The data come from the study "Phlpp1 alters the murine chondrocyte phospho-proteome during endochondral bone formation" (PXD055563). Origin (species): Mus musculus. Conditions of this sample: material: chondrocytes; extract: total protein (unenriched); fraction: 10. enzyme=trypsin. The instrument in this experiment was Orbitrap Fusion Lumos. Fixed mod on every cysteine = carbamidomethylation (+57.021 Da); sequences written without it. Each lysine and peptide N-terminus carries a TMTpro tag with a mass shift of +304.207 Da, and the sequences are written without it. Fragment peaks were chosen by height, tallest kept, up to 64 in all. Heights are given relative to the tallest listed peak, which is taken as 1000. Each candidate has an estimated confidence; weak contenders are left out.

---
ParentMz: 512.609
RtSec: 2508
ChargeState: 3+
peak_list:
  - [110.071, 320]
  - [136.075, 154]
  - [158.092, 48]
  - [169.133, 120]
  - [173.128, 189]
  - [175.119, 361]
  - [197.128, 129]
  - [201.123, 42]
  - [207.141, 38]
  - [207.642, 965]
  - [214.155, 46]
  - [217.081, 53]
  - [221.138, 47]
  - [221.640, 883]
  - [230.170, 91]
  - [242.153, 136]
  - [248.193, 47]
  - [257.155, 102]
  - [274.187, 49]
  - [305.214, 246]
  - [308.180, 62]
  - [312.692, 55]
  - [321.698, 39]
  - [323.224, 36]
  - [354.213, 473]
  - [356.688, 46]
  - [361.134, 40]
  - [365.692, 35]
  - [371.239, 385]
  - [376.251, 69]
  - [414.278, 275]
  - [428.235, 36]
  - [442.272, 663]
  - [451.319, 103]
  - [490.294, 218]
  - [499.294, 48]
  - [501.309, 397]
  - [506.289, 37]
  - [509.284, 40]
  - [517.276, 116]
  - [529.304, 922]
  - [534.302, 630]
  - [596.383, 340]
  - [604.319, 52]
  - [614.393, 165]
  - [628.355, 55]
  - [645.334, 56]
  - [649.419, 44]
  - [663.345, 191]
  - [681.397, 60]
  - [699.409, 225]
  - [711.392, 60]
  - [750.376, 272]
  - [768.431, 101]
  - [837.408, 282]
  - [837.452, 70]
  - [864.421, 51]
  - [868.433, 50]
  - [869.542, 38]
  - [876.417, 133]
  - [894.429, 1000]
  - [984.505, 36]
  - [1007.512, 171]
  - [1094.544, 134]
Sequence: HSLGSSEYPVR [near certain]
Modifications: only the fixed ones
Intensity explained: 76%
Bonds covered: 10 of 10
Protein: Galactokinase (Galk1, Q9R0N0)
Precursor neutral mass: 1534.805 Da
Stretches of unproven order: none
Interpreted peaks: y_1+ at 175.119 | y_2+ at 274.187 | y_3+ at 371.239 | y_4+ at 534.302 | y_5+ at 663.345 | y_6+ at 750.376 | y_7+ at 837.408 | y_8+ at 894.429 | y_9+ at 1007.512 | y_10+ at 1094.544 | b_1+ at 442.272 | b_1++ at 221.640 | b_2+ at 529.304 | b_3++ at 321.698 | b_4+ at 699.409 | y_1-NH3+ at 158.092 | y_3-NH3+ at 354.213 | y_4-NH3+ at 517.276 | y_5-H2O+ at 645.334 | y_8-H2O+ at 876.417 | b_3-H2O++ at 312.692 | b_4-H2O+ at 681.397 | b_5-H2O+ at 768.431 | b_6-H2O++ at 428.235 | b_7-H2O+ at 984.505 | a_1+ at 414.278 | a_2+ at 501.309 | a_3+ at 614.393 | int. PV-CO at 169.133 | int. SL-CO at 173.128 | int. PV at 197.128 | int. SL at 201.123 | int. SE at 217.081 | int. GSSE at 361.134 | imm. H at 110.071 | imm. Y at 136.075 | whole tag at 305.214